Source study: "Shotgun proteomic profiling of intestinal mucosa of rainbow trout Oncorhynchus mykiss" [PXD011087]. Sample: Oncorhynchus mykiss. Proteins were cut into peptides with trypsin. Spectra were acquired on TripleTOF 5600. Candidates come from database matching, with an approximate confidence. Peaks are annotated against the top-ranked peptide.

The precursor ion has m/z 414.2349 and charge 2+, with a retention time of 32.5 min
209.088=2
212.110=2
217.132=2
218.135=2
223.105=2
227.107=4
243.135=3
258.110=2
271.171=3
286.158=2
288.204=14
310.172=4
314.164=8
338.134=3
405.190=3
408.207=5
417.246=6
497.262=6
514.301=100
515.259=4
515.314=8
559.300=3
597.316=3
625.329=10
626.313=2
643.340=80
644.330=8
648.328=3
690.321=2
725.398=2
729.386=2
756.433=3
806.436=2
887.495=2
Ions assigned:
ion	m/z
internal IE	243.135
y2	288.204
y3	417.246
y4	514.301
y5-H2O	625.329
y5-NH3	626.313
y5	643.340
y6	756.433
Best candidate: AIEPELR
Conf.: secure, 99%
Formula: C36H62N10O12; Calculated mass: 826.4549 Da; Mass error: +0.5 ppm; Intensity explained: 71%; Backbone bonds with an ion: 5 of 6; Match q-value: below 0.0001; Species: Oncorhynchus mykiss